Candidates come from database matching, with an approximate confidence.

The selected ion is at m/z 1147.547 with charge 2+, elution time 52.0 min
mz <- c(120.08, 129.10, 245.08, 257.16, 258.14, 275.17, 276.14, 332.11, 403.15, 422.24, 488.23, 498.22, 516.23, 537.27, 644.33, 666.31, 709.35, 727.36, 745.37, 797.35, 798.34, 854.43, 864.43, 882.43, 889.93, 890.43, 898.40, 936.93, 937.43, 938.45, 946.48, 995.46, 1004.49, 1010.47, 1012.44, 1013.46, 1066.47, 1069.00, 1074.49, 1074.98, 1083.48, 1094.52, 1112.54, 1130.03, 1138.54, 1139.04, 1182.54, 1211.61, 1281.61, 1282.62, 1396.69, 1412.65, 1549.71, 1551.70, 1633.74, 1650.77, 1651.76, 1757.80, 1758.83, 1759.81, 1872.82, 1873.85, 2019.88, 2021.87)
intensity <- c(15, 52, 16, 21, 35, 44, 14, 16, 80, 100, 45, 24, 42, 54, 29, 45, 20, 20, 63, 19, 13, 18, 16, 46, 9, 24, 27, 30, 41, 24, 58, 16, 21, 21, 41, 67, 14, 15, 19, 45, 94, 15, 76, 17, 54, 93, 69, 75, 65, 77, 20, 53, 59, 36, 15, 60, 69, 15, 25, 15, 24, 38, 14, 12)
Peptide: ASEDLKTHMVVANTMEDFQK
Assignment confidence: confident
Calculated mass: 2293.0719 Da | Intensity explained: 89% | Cleavages seen: 16 of 19 | Protein: Bifunctional glutamate/proline--tRNA ligase (EPRS1, P07814) | Position in protein: 1416-1435 | Protein's organism: Homo sapiens | Observed mass: 2293.079 Da | Order taken from the database: A1-D4
Ions assigned: 120.08 [Imm-F] | 129.10 [y1-H2O] | 245.08 [int ED] | 257.16 [y2-H2O] | 258.14 [y2-NH3] | 275.17 [y2] | 276.14 [int FQ] | 332.11 [int SED] | 403.15 [b4] | 422.24 [y3] | 488.23 [a5] | 498.22 [b5-H2O] | 516.23 [b5] | 537.27 [y4] | 644.33 [b6] | 666.31 [y5] | 727.36 [b7-H2O] | 745.37 [b7] | 797.35 [y6] | 854.43 [a8] | 864.43 [b8-H2O] | 882.43 [b8] | 889.93 [y15^2] | 898.40 [y7] | 936.93 [b17^2] | 937.43 [b17^2+i] | 946.48 [y16^2] | 995.46 [b9-H2O] | 1010.47 [b18^2] | 1012.44 [y8] | 1013.46 [b9] | 1074.49 [b19^2] | 1074.98 [b19^2+i] | 1083.48 [y9] | 1094.52 [b10-H2O] | 1112.54 [b10] | 1138.54 [parent-H2O^2] | 1139.04 [parent-NH3^2] | 1182.54 [y10] | 1211.61 [b11] | 1281.61 [y11] | 1282.62 [y11+i] | 1396.69 [b13] | 1412.65 [y12] | 1549.71 [y13] | 1633.74 [y14-NH3] | 1650.77 [y14] | 1651.76 [y14+i] | 1757.80 [b16] | 1872.82 [b17] | 2019.88 [b18]

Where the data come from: Sample organism: Homo sapiens. Sample details: extract: whole proteome; method: triplex SILAC (light/medium/heavy), basic reversed-phase fractionation, Q Exactive; silac mix: light DMSO, medium lenalidomide 1 uM, heavy lenalidomide 10 uM; fraction: 03. The digestion used trypsin. Note that fragmentation was by HCD.